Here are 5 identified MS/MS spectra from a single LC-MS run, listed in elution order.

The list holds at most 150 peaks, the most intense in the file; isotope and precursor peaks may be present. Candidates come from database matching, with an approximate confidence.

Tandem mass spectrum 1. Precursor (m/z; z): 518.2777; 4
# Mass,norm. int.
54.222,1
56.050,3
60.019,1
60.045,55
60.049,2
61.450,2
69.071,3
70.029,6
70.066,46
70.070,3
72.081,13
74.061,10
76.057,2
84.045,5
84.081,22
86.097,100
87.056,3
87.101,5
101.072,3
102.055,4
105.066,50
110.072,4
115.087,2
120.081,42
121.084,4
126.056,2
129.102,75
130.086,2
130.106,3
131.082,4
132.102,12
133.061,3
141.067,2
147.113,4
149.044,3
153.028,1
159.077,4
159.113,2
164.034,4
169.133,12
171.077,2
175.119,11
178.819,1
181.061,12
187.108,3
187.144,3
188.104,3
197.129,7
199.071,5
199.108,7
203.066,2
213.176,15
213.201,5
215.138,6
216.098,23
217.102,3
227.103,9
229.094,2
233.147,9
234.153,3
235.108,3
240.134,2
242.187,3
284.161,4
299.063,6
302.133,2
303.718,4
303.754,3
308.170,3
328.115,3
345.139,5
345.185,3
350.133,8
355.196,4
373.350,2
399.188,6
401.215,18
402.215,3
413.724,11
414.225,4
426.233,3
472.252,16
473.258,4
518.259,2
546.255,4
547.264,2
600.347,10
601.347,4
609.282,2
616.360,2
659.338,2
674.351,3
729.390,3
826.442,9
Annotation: 175.12 y1 +R, 401.22 y3 +PE, 472.25 y4 +A, 600.35 y5 +K, 729.39 y6 +E, 826.44 y7 +P, 413.72 y7++, 216.10 b2 +SQ, 345.14 b3 +E, 199.07 b2-NH3, 328.12 b3-NH3, 426.23 b8-H2O++, 60.05 a1, 188.10 a2, 159.11 internal VS-CO, 169.13 internal PV-CO, 187.11 internal VS, 197.13 internal PV, 199.11 internal PE-CO, 203.07 internal SD, 227.10 internal PE, 242.19 internal LK, 284.16 internal PVS, 302.13 internal VSD, 350.13 internal SDF, 355.20 internal PEK, 399.19 internal PVSD, 546.26 internal PVSDF, 659.34 internal PVSDFI, 70.07 imm(P), 72.08 imm(V), 84.05 imm(E-H2O), 84.08 imm(K-NH3), 86.10 imm(L/I), 101.07 imm(Q), 102.06 imm(E), 120.08 imm(F), 87.10 imm(L/I) iso1, 121.08 imm(F) iso1, 217.10 b2 iso1, 402.22 y3 iso1, 414.23 y7++ iso1, 473.26 y4 iso1, 601.35 y5 iso1
Possible identities:
1. SQELKPVSDFIPEKAPER	0.90
Modified residues: none | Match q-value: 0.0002

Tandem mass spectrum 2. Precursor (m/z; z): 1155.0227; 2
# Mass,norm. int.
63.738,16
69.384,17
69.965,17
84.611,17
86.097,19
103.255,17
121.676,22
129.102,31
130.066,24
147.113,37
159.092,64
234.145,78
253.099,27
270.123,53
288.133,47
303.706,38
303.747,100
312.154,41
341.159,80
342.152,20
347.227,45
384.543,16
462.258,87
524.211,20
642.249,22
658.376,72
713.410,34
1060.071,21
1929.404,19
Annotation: 147.11 y1 +K, 234.15 y2 +S, 347.23 y3 +L, 462.26 y4 +D, 658.38 y6 +PV, 288.13 b2 +WT, 129.10 y1-H2O, 270.12 b2-H2O, 341.16 b3-H2O, 642.25 b6-NH3, 312.15 internal PVD, 86.10 imm(L/I), 159.09 imm(W)
Possible identities:
1. WTAADNFSGATDENGNPVDLSK	0.90
Modified residues: none | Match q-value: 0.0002

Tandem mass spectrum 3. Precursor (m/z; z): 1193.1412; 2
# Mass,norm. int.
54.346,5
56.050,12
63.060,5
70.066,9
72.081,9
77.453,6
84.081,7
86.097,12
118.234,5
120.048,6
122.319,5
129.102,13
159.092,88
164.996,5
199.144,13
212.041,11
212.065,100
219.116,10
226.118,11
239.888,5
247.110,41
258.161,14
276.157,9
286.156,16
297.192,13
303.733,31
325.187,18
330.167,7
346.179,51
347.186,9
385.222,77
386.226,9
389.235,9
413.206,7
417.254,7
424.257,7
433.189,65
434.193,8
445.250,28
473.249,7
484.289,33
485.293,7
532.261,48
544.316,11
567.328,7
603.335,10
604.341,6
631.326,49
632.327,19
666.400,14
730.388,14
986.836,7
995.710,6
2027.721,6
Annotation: 276.16 y2 +EK, 389.24 y3 +I, 199.14 b2 +VV, 385.22 b3 +W, 484.29 b4 +V, 631.33 b5 +M[+15.9949], 730.39 b6 +V, 129.10 y1-H2O, 567.33 b5-CH4SO, 666.40 b6-CH4SO, 226.12 internal PAG, 325.19 internal VPAG, 330.17 internal TID, 346.18 internal VM[+15.9949]V, 433.19 internal WVM[+15.9949], 532.26 internal VWVM[+15.9949], 70.07 imm(P), 72.08 imm(V), 84.08 imm(K-NH3), 86.10 imm(L/I), 159.09 imm(W), 347.19 internal VM[+15.9949]V iso1, 386.23 b3 iso1, 434.19 internal WVM[+15.9949] iso1, 485.29 b4 iso1, 632.33 b5 iso1
Possible identities:
1. VVWVM[+15.9949]VPAGVPTNSTIDTLIEK	0.90
Modified residues: oxidation on M5 | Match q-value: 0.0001

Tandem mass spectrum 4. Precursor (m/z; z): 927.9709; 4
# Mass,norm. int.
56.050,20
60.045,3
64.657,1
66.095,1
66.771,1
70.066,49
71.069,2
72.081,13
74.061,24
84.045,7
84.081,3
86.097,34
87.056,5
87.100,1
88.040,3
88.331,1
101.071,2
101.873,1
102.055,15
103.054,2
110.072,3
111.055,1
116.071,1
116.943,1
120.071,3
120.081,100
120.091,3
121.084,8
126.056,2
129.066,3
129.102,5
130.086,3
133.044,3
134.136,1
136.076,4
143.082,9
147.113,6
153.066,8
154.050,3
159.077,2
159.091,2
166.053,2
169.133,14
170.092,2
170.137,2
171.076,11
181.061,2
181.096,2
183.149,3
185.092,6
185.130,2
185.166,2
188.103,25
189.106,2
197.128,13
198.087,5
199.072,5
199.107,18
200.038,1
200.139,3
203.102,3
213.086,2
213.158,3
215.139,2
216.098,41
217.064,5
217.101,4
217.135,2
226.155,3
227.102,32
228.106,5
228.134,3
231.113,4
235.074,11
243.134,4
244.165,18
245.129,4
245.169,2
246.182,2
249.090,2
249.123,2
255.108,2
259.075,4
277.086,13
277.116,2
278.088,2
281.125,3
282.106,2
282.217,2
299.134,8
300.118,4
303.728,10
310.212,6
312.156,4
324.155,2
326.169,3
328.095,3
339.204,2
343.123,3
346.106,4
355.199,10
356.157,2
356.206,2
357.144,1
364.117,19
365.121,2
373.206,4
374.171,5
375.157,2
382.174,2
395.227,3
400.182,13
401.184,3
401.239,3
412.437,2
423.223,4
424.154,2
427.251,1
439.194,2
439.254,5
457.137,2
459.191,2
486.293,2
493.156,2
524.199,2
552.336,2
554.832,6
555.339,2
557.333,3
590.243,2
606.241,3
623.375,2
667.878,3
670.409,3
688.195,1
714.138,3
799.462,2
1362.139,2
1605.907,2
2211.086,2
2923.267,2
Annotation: 147.11 y1 +K, 74.06 y1++, 244.17 y2 +P, 373.21 y3 +E, 486.29 y4 +I, 557.33 y5 +A, 670.41 y6 +L, 799.46 y7 +E, 554.83 y10++ +PVI, 667.88 y12++ +PE, 216.10 b2 +NT, 590.24 b6, 129.10 y1-H2O, 130.09 y1-NH3, 226.16 y2-H2O, 355.20 y3-H2O, 198.09 b2-H2O, 199.07 b2-NH3, 299.13 b3-H2O, 300.12 b3-NH3, 400.18 b4-H2O, 87.06 a1, 188.10 a2, 159.08 internal TG, 169.13 internal PV-CO, 185.09 internal TT-H2O, 185.13 internal LA, 185.17 internal LV-CO, 197.13 internal PV, 199.11 internal PE-CO, 203.10 internal TT, 213.16 internal LV, 215.14 internal LT, 217.06 internal SM[+15.9949]-H2O, 217.14 internal FP-CO, 227.10 internal PE, 235.07 internal SM[+15.9949], 243.13 internal LE, 245.13 internal FP, 249.09 internal M[+15.9949]E-CO, 249.12 internal EF-CO, 259.08 internal M[+15.9949]E-H2O, 277.09 internal M[+15.9949]E, 277.12 internal EF, 310.21 internal PLV, 324.16 internal PEP, 326.17 internal EPV, 346.11 internal ESM[+15.9949]-H2O, 356.16 internal EFP-H2O, 364.12 internal ESM[+15.9949], 374.17 internal EFP, 423.22 internal PEPV, 424.15 internal M[+15.9949]EF, 427.25 internal IELA, 439.25 internal EPVI, 493.16 internal ESM[+15.9949]E, 552.34 internal PLVLE, 623.38 internal PVIELA, 60.05 imm(S), 70.07 imm(P), 72.08 imm(V), 84.05 imm(E-H2O), 84.08 imm(K-NH3), 86.10 imm(L/I), 88.04 imm(D), 102.06 imm(E), 110.07 imm(H), 120.08 imm(F), 71.07 imm(P) iso1, 87.10 imm(L/I) iso1, 121.08 imm(F) iso1, 170.14 internal PV-CO iso1, 189.11 a2 iso1, 217.10 b2 iso1, 228.11 internal PE iso1, 245.17 y2 iso1, 278.09 internal M[+15.9949]E iso1, 356.21 y3-H2O iso1, 365.12 internal ESM[+15.9949] iso1, 401.18 b4-H2O iso1
Possible identities:
1. NTTTGDSLTAVDHPLVLESM[+15.9949]EFPEPVIELAIEPK	0.90
Modified residues: oxidation on M20 | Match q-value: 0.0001

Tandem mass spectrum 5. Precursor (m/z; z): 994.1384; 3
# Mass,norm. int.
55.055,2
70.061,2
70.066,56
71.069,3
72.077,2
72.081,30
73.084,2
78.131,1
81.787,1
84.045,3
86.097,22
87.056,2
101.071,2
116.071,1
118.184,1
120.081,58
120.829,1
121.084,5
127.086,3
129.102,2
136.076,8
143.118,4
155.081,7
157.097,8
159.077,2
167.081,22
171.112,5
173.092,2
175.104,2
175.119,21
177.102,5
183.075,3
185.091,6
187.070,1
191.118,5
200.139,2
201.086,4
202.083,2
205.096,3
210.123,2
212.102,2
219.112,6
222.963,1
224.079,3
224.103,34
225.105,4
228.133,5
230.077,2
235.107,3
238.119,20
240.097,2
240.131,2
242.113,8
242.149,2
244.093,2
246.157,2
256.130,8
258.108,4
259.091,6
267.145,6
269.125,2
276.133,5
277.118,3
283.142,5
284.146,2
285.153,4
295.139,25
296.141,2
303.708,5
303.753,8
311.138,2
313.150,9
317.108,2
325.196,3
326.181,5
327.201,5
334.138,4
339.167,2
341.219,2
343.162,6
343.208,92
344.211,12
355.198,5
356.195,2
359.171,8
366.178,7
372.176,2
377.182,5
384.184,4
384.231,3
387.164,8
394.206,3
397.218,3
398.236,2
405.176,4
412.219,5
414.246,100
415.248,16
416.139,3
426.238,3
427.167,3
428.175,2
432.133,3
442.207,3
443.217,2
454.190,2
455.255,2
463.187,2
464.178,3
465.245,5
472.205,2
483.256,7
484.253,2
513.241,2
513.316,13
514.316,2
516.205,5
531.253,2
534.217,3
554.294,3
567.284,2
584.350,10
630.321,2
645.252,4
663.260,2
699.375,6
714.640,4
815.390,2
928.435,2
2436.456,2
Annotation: 175.12 y1 +R, 246.16 y2 +A, 343.21 y3 +P, 414.25 y4 +A, 513.32 y5 +V, 584.35 y6 +A, 699.38 y7 +D, 928.44 y9 +ND, 201.09 b2 +EA, 258.11 b3 +G, 405.18 b4 +F, 534.22 b5 +E, 663.26 b6 +E, 325.20 y3-H2O, 326.18 y3-NH3, 397.22 y4-NH3, 183.08 b2-H2O, 240.10 b3-H2O, 387.16 b4-H2O, 516.21 b5-H2O, 645.25 b6-H2O, 173.09 a2, 377.18 a4, 127.09 internal GP-CO, 143.12 internal AV-CO, 155.08 internal GP, 157.10 internal PS-CO, 159.08 internal SA, 167.08 internal PS-H2O, 171.11 internal AV, 177.10 internal GF-CO, 185.09 internal PS, 187.07 internal DA, 191.12 internal FA-CO, 200.14 internal LN-CO, 202.08 internal SN, 205.10 internal GF, 219.11 internal FA, 224.10 internal GPS-H2O, 228.13 internal LN, 230.08 internal ND, 235.11 internal FS, 238.12 internal PSA-H2O, 240.13 internal APA, 242.11 internal GPS, 242.15 internal AVA, 256.13 internal PSA, 259.09 internal EE, 276.13 internal AGF, 277.12 internal FE, 313.15 internal AGPS, 317.11 internal SND, 334.14 internal GFE, 343.16 internal LND, 355.20 internal PSAV, 372.18 internal EEL, 416.14 internal NDDA, 432.13 internal SNDD, 464.18 internal FSND, 472.21 internal ELND, 70.07 imm(P), 72.08 imm(V), 84.05 imm(E-H2O), 86.10 imm(L/I), 87.06 imm(N), 120.08 imm(F), 71.07 imm(P) iso1, 73.08 imm(V) iso1, 121.08 imm(F) iso1, 225.11 internal GPS-H2O iso1, 344.21 y3 iso1, 415.25 y4 iso1, 514.32 y5 iso1
Possible identities:
1. EAGFEELNDLFAGPSAVAFSNDDAVAPAR	0.90
Modified residues: none | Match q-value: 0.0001

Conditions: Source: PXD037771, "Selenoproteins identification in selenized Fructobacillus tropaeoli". Sample species: Fructobacillus tropaeoli. The digestion used trypsin. How were the spectra acquired? On Q Exactive HF, using HCD.